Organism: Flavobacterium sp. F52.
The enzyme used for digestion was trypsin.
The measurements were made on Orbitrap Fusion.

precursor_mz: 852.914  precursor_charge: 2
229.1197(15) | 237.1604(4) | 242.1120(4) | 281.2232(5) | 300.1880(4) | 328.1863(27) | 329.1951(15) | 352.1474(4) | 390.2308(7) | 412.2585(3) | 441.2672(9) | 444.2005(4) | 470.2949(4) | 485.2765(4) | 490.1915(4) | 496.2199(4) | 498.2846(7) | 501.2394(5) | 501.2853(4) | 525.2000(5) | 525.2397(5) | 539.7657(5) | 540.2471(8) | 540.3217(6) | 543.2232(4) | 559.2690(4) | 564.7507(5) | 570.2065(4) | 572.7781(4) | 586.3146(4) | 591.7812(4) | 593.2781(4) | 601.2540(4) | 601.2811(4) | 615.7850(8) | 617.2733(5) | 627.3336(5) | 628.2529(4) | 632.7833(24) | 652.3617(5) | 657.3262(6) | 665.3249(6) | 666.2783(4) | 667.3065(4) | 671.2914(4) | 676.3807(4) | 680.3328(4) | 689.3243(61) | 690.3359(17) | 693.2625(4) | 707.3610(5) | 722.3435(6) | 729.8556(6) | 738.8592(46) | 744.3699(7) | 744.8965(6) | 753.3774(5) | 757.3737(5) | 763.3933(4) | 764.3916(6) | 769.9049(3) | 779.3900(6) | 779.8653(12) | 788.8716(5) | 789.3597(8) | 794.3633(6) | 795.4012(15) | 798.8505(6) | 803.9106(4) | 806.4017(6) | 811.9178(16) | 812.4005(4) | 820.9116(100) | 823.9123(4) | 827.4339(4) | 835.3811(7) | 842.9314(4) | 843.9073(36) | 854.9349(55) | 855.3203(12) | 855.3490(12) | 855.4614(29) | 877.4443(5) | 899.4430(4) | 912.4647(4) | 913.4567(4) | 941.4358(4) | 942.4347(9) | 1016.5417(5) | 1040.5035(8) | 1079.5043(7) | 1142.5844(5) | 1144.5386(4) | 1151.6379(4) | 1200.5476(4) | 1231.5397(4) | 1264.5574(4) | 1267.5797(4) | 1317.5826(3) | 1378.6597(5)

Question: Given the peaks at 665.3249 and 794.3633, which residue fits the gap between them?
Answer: The residue matching the gap of 129.0384 is glutamate (E), residue mass 129.0426.

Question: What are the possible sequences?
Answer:
1. DIVLGEHFEQM(ox)KDK - 0.99

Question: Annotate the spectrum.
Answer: b2 at 229.1197, a3 at 300.1880, b3 at 328.1863, y3 at 390.2308, b4 at 441.2672, a5 at 470.2949, b5 at 498.2846, b6 at 627.3336, y10++ at 632.7833, y11-CH4SO++ at 657.3262, y5 at 665.3249, y11++ at 689.3243, b12++ at 722.3435, y12-H2O++ at 729.8556, y12++ at 738.8592, b7 at 764.3916, b13++ at 779.8653, y6 at 794.3633, y13++ at 795.4012, prec-CH4SO++ at 820.9116, prec-H2O++ at 843.9073, y7-CH4SO at 877.4443, y7 at 941.4358, b9 at 1040.5035, y10 at 1264.5574

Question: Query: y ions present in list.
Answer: y3, y5, y6, y7, y10, y11, y12 and y13.

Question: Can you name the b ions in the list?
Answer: b2, b3, b4, b5, b6, b7, b9, b12 and b13.

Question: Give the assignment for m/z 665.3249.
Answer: You are looking at y5 at m/z 665.3249, which corresponds to the last 5 residues (QMKDK), charge 1+.

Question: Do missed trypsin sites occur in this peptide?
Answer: 1 altogether: after K12.